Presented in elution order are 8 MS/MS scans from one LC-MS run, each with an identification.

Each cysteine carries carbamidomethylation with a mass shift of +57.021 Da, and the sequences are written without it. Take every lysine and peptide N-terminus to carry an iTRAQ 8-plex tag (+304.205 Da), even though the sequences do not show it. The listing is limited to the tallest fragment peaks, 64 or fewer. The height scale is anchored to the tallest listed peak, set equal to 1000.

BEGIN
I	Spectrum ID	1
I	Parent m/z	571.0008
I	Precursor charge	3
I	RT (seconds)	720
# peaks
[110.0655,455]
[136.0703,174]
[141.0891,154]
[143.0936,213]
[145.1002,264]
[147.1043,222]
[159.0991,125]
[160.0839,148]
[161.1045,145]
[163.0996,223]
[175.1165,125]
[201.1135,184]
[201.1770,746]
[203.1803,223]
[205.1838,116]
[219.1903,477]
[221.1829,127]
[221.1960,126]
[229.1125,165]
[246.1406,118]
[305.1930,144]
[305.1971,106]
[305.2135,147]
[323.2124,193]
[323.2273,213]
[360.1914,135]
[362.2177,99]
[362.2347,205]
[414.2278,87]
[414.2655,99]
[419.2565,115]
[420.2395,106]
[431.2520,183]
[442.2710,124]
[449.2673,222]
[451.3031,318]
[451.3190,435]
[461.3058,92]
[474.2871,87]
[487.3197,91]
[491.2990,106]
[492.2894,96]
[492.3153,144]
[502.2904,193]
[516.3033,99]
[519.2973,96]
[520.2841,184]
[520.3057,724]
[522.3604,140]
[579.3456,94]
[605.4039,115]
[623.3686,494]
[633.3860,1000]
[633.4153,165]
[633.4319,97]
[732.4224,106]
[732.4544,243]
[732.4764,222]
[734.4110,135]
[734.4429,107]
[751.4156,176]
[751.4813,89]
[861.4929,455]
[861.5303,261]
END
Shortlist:
- GSAIVEVQGDK: 99%
Mass error: +1.9 ppm
Bond coverage: 9 of 10
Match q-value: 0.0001
Measured neutral mass: 1709.981 Da
Annotated peaks: intact tag 305.2135, b(1) 362.2347, b(2)-H2O 431.2520, b(2) 449.2673, y(1) 451.3190, a(3) 492.3153, b(3)-H2O 502.2904, b(3) 520.3057, y(3) 623.3686, b(4) 633.3860, b(5) 732.4544, y(4)-NH3 734.4110, y(4) 751.4156, b(6) 861.4929

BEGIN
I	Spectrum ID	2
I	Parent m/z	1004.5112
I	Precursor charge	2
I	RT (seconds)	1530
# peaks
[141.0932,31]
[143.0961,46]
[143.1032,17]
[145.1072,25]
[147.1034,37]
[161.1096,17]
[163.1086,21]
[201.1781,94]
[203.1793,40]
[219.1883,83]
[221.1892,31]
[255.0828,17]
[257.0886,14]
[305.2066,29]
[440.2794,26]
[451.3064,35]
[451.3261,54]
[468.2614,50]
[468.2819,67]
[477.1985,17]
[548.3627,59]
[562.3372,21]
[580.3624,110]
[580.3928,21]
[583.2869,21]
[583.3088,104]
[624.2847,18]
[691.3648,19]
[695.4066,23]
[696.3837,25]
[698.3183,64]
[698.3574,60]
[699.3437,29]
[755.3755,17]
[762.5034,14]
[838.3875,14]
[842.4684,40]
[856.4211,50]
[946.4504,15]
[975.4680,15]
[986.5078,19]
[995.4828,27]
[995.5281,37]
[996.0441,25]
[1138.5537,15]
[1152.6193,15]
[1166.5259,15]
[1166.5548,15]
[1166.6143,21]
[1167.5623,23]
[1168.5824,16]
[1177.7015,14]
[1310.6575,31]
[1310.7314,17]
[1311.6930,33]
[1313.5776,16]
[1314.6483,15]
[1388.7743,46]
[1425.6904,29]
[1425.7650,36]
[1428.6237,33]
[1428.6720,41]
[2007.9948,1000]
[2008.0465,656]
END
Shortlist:
- YDDGTFYFDEK: 99%
Mass error: +17.7 ppm
Bond coverage: 7 of 10
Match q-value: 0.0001
Measured neutral mass: 2007.008 Da
Annotated peaks: a(1) 440.2794, y(1) 451.3261, b(1) 468.2819, y(2) 580.3624, b(2) 583.3088, b(3) 698.3183, b(5)-H2O 838.3875, y(4) 842.4684, prec-H2O^2+ 995.4828, b(7) 1166.5259, y(8) 1310.6575, b(8) 1313.5776, y(9) 1425.6904, b(9) 1428.6237, prec 2007.9948

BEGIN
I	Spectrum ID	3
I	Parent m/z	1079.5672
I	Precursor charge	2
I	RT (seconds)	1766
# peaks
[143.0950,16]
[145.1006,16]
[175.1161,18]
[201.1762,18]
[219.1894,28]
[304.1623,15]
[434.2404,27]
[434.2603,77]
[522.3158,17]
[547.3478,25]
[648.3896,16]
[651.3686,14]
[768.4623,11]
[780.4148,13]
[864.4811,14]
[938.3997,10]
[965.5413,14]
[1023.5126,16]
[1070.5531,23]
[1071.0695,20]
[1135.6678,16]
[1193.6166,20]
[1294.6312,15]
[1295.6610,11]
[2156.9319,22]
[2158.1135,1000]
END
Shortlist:
- ELTSETGINEEEIFSR: 90%
Mass error: +21.0 ppm
Bond coverage: 5 of 15
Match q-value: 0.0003
Measured neutral mass: 2157.120 Da
Annotated peaks: y(1) 175.1161, b(1) 434.2603, b(2) 547.3478, b(3) 648.3896, prec-H2O^2+ 1070.5531, y(11) 1294.6312

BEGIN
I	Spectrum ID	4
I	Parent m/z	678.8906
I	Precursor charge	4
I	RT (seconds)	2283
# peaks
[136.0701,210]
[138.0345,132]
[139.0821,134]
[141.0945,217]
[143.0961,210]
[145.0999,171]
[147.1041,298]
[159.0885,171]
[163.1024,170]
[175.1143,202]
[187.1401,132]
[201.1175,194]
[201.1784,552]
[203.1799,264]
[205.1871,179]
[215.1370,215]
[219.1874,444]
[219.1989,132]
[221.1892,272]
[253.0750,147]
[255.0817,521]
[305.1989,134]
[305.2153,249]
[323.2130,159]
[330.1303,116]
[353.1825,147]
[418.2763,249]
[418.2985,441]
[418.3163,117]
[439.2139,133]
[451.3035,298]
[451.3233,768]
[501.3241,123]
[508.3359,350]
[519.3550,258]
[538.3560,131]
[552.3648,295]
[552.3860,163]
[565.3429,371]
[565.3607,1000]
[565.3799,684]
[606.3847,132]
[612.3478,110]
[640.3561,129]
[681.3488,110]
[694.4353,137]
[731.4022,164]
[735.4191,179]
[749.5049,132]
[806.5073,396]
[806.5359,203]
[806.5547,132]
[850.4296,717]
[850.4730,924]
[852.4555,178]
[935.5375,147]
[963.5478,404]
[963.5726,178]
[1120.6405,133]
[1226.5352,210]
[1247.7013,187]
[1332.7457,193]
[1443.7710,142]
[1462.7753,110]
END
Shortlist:
- LTSEDISGGTITLSNIGAIGGK: 90%
Mass error: +6.1 ppm
Bond coverage: 10 of 21
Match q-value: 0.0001
Protein match: Dihydrolipoamide acetyltransferase component of pyruvate dehydrogenase complex (Ahy_B01g055632, A0A445AWR5)
Measured neutral mass: 2711.533 Da
Annotated peaks: intact tag 305.2153, b(1) 418.2985, y(1) 451.3233, b(2)-H2O 501.3241, y(2) 508.3359, y(3) 565.3607, b(3) 606.3847, b(4) 735.4191, y(6) 806.5073, b(5) 850.4296, a(6) 935.5375, b(6) 963.5478, y(9) 1120.6405

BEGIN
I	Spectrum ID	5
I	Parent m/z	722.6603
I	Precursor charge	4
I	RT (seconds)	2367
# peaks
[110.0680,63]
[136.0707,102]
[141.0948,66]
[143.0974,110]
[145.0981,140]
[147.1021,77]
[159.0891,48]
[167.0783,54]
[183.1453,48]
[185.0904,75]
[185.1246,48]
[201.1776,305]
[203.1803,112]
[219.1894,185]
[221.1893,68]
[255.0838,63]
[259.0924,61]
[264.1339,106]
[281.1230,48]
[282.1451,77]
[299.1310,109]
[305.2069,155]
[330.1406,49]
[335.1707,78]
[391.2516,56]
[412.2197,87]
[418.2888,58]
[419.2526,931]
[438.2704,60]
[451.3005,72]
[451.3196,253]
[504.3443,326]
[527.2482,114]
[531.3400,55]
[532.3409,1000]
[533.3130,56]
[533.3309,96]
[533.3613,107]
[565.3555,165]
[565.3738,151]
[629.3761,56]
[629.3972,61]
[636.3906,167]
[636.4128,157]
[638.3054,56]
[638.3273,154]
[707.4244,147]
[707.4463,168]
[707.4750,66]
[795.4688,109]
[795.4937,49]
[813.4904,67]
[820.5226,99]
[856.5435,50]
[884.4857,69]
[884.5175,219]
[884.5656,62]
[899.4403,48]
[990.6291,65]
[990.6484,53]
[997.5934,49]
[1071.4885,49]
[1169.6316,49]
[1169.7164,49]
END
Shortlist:
- NLPPSAIGDPSNLDAMGLLAANK: 99%
Mass error: +13.4 ppm
Bond coverage: 13 of 22
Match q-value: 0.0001
Measured neutral mass: 2886.612 Da
Annotated peaks: internal-PPS-H2O 264.1339, internal-PPS 282.1451, internal-PSNL 412.2197, b(1) 419.2526, y(1) 451.3196, a(2) 504.3443, internal-PSNLD 527.2482, b(2) 532.3409, y(2) 565.3555, b(3) 629.3972, y(3) 636.3906, y(4) 707.4244, b(5)-H2O 795.4688, b(5) 813.4904, y(5) 820.5226, b(6) 884.5175, y(7) 990.6291, b(7) 997.5934, b(9) 1169.6316

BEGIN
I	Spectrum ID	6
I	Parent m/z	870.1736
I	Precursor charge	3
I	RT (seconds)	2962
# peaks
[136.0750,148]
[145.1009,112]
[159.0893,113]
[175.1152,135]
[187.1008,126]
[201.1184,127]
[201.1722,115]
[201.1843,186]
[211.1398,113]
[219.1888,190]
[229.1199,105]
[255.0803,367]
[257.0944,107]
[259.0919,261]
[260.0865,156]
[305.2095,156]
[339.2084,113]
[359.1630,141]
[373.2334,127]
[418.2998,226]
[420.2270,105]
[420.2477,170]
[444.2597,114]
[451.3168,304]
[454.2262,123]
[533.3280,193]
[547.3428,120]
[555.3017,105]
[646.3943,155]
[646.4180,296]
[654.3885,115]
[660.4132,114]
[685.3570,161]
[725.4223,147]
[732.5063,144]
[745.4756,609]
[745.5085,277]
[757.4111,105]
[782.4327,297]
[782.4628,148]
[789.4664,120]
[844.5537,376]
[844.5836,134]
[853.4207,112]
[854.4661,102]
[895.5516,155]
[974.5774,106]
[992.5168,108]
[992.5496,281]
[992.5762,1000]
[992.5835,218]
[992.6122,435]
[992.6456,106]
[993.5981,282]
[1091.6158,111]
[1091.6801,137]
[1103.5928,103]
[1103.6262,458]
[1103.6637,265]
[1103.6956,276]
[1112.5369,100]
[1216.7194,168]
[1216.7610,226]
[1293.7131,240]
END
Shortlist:
- DILVVSGDLVSDVPLGAVAATHR: 99%
Mass error: +17.3 ppm
Bond coverage: 13 of 22
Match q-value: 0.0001
Measured neutral mass: 2607.499 Da
Annotated peaks: internal-PLGA 339.2084, b(1) 420.2477, b(2) 533.3280, y(5) 555.3017, b(3) 646.4180, y(7) 725.4223, b(4) 745.4756, y(8) 782.4327, b(5) 844.5537, y(10)-H2O 974.5774, y(10) 992.5762, y(11) 1091.6158, b(8) 1103.6262, b(9) 1216.7194, y(13) 1293.7131

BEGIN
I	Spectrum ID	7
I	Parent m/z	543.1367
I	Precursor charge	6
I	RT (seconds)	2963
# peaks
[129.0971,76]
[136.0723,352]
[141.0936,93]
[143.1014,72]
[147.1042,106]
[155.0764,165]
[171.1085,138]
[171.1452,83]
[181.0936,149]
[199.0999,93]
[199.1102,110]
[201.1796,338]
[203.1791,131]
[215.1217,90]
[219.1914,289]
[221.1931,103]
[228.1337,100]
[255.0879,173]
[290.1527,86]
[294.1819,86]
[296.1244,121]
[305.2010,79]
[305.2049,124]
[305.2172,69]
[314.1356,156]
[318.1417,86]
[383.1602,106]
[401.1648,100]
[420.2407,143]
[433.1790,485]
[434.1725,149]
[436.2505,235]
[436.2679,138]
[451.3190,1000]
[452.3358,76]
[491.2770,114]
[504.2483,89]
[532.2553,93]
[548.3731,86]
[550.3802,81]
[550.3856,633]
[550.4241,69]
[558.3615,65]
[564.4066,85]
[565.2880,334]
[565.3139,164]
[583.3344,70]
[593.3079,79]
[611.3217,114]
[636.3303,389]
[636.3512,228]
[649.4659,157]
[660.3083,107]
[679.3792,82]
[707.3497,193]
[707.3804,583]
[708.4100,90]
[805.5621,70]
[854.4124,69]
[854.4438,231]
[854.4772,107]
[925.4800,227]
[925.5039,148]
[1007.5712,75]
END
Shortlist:
- MEAAFAPTDSPLPTIPGYDVAGVVVK: 90%
Mass error: +6.1 ppm
Bond coverage: 9 of 25
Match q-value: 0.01
Protein match: Enoyl reductase (ER) domain-containing protein (Ahy_A06g029967, A0A445CUR8)
Measured neutral mass: 3252.777 Da
Annotated peaks: internal-VAG 228.1337, internal-AAF 290.1527, internal-PTD-H2O 296.1244, internal-PTD 314.1356, internal-PTDS 401.1648, b(1) 436.2505, y(1) 451.3190, y(2) 550.3856, b(2) 565.2880, b(3) 636.3303, y(3) 649.4659, a(4) 679.3792, b(4) 707.3804, b(5) 854.4438, b(6) 925.4800

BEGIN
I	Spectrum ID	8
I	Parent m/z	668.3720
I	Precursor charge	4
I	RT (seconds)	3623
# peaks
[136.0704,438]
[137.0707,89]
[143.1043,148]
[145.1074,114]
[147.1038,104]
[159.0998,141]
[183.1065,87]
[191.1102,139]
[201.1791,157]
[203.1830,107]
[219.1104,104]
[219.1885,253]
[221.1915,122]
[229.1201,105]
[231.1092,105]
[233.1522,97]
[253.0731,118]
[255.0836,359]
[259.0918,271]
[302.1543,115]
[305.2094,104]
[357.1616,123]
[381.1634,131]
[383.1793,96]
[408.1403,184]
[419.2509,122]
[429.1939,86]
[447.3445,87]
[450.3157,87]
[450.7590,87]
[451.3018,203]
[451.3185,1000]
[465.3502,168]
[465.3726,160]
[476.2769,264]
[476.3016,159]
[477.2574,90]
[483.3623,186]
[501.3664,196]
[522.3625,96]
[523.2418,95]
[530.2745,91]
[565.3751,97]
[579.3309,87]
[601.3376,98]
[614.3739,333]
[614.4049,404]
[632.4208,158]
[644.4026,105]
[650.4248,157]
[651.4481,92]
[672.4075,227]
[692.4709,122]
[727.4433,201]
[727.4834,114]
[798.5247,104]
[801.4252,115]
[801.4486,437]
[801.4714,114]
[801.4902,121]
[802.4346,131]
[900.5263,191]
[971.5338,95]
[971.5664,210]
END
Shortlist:
- NGPVEVAFTVYEDFALYK: 90%
Mass error: +14.5 ppm
Bond coverage: 8 of 17
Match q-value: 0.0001
Measured neutral mass: 2669.459 Da
Annotated peaks: internal-YED 408.1403, b(1) 419.2509, y(1) 451.3185, b(2) 476.2769, y(2) 614.3739, a(4) 644.4026, b(4) 672.4075, b(5) 801.4486, b(6) 900.5263, b(7) 971.5338

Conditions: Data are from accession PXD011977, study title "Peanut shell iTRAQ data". The sample was taken from Arachis hypogaea. Sample conditions: run type: fraction series; material: shell; extract: high-pH reversed-phase peptide fraction; itraq channels: mixed treatment conditions. For digestion, trypsin was used. Instrument | TripleTOF 5600.